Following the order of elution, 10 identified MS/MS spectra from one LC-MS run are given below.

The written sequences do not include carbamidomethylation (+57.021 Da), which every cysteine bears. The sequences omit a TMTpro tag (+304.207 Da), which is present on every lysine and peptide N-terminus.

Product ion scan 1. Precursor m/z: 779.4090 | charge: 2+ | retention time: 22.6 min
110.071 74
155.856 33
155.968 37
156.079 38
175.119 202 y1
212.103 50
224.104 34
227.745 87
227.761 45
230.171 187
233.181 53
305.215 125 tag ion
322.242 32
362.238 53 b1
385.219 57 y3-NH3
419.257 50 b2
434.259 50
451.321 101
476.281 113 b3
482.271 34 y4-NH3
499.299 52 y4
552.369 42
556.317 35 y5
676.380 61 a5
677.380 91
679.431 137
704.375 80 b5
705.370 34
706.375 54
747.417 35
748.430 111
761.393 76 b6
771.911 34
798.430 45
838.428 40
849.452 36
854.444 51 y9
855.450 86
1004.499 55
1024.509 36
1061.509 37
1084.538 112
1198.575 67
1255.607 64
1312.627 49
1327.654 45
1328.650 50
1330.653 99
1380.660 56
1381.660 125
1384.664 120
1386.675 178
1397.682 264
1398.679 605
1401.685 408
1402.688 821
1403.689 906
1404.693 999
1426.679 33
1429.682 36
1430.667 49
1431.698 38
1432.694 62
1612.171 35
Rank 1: GGGPMGPGSGPNLR (confidence 90%)

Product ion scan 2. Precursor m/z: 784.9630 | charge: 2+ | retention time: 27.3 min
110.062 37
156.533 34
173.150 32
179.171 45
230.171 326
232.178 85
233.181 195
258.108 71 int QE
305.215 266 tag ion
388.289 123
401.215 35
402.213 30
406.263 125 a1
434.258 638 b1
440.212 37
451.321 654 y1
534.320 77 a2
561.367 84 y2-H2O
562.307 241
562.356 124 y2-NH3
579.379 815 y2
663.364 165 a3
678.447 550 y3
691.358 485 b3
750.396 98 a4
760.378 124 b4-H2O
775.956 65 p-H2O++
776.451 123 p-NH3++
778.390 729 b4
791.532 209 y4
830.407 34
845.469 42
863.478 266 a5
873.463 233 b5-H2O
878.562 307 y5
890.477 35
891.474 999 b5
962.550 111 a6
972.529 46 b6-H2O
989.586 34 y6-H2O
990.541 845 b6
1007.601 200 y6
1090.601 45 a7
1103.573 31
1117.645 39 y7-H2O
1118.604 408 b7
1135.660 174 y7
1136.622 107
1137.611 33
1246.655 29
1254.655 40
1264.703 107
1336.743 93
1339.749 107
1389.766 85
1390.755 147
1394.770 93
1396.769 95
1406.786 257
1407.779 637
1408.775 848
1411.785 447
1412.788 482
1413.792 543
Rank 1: EQESLVQK (confidence 99%)

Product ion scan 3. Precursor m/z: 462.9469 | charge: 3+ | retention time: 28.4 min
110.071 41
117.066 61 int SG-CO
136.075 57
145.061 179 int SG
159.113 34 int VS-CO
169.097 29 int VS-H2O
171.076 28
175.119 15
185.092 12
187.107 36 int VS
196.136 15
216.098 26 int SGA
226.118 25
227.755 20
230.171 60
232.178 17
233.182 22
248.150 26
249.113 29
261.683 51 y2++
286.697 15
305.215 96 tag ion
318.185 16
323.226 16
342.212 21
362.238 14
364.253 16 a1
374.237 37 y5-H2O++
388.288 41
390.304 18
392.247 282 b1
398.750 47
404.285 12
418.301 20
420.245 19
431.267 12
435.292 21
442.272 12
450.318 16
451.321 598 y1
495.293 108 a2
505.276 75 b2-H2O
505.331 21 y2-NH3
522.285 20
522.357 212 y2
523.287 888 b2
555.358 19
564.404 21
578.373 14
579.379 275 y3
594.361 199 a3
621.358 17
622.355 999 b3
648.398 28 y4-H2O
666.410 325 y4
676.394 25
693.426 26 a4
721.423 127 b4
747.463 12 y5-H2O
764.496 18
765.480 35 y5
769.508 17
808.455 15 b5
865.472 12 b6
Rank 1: SMVVSGAK (confidence 99%)

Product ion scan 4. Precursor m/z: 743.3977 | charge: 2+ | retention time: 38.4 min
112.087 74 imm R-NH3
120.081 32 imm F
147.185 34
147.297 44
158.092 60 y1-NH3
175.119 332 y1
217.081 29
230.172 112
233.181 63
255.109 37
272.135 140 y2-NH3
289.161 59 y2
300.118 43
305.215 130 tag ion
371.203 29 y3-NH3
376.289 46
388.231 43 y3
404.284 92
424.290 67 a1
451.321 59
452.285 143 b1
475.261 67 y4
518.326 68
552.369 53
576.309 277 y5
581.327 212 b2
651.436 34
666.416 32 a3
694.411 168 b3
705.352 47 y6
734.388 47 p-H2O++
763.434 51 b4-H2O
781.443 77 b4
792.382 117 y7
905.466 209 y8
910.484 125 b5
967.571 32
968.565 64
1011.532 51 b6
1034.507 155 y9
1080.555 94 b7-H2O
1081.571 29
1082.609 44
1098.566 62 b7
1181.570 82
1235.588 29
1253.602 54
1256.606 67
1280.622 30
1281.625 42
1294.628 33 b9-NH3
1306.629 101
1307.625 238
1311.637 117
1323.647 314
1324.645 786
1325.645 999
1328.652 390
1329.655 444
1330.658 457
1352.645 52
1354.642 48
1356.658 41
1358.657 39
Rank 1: FEISETSVNR (confidence 99%)

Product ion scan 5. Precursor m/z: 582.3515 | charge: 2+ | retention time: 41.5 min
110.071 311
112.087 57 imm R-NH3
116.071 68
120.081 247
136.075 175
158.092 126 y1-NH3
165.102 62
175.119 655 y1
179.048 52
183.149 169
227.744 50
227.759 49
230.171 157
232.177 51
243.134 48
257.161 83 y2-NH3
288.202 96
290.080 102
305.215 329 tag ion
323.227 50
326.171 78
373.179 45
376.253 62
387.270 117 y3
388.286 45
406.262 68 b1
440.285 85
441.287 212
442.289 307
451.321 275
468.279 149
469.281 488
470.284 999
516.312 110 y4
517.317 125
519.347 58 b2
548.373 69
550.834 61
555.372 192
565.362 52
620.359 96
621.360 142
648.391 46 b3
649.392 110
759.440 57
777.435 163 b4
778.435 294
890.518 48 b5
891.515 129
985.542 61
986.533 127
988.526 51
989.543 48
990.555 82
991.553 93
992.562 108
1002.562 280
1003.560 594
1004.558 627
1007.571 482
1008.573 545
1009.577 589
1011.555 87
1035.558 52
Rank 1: TLEEIVR (confidence 90%)

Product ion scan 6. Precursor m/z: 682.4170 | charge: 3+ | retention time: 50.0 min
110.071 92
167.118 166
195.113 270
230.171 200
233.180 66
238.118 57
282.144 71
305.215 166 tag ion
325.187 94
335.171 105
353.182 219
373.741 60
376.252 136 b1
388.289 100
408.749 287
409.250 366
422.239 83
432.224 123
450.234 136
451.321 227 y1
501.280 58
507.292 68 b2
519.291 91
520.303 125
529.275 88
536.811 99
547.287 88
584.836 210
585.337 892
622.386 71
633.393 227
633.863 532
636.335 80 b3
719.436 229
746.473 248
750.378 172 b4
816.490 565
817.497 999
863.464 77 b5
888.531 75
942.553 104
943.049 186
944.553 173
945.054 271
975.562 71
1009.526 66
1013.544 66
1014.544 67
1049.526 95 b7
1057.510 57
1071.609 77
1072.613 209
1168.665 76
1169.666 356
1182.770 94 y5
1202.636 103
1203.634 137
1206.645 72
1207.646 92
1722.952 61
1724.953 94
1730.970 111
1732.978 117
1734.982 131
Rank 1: AMENIGELKK (confidence 90%)

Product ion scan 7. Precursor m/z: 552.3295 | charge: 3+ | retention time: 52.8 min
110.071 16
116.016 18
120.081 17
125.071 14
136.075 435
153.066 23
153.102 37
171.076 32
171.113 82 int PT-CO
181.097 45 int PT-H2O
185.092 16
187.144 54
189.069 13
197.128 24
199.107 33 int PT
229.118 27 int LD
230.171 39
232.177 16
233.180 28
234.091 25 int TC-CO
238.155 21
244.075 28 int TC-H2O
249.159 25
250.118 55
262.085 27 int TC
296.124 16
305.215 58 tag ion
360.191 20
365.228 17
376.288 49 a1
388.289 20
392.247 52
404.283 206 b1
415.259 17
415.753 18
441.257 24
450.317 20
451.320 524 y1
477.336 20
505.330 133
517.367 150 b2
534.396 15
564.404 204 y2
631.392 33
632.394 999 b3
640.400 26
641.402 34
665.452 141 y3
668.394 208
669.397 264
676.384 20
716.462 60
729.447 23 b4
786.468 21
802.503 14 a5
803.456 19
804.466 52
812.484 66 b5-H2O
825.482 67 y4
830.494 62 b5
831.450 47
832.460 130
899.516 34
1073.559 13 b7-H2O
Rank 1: VLDPTCTIK (confidence 99%)

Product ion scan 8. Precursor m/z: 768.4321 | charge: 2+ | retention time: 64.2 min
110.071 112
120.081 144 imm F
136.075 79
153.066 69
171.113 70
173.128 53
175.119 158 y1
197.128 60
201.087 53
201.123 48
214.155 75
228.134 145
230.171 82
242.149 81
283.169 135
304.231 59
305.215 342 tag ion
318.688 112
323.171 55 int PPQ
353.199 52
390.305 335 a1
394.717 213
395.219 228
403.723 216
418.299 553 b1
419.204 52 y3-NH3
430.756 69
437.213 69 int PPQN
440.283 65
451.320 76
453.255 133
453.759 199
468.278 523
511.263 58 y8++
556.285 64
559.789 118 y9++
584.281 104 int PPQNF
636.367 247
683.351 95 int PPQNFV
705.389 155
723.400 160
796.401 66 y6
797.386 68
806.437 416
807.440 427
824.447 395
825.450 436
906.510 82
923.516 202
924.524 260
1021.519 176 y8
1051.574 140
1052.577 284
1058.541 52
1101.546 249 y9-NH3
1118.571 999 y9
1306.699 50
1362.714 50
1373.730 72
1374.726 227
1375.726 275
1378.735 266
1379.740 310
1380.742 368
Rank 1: LPPQNFVNFR (confidence 90%)

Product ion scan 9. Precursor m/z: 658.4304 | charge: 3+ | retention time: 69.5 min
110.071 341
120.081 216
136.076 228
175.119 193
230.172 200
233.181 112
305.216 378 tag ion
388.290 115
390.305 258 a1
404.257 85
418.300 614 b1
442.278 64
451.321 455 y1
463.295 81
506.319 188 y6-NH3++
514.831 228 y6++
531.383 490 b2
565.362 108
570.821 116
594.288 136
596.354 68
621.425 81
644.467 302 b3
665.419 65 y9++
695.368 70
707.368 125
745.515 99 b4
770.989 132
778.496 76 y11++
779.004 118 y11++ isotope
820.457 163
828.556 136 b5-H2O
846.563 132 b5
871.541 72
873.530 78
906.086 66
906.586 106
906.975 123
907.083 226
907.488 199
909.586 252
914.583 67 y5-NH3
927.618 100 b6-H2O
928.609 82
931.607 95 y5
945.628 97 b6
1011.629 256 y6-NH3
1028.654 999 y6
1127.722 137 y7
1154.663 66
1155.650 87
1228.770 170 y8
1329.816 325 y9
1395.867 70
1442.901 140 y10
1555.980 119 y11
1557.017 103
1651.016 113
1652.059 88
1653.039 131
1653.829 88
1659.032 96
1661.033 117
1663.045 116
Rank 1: ILITTVPPNLRK (confidence 99%)

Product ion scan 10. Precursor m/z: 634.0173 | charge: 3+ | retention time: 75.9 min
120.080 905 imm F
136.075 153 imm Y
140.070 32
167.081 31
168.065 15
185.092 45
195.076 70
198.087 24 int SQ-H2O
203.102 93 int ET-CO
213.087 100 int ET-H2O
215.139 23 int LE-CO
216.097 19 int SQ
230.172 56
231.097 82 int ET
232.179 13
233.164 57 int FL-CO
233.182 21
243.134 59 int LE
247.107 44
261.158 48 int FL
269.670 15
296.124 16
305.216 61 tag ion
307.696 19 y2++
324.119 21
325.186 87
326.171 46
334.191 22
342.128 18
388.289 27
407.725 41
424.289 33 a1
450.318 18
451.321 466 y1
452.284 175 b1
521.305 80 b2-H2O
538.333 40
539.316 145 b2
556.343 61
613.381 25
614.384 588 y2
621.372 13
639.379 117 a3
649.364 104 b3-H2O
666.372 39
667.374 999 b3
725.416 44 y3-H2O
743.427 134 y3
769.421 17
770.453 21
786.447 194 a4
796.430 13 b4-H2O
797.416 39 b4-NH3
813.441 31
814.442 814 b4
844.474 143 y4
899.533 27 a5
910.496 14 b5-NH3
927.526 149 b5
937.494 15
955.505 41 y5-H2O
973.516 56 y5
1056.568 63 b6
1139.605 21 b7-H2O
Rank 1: FSQFLETEYK (confidence 99%)

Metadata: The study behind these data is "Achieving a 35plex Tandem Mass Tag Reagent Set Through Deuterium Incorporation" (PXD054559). The sample under study is from Homo sapiens. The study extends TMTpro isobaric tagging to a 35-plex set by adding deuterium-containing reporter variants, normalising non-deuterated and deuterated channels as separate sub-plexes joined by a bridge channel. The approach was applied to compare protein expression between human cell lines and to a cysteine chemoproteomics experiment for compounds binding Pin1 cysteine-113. Sample details: material: cells. Digestion: trypsin. Fragmentation mode: HCD.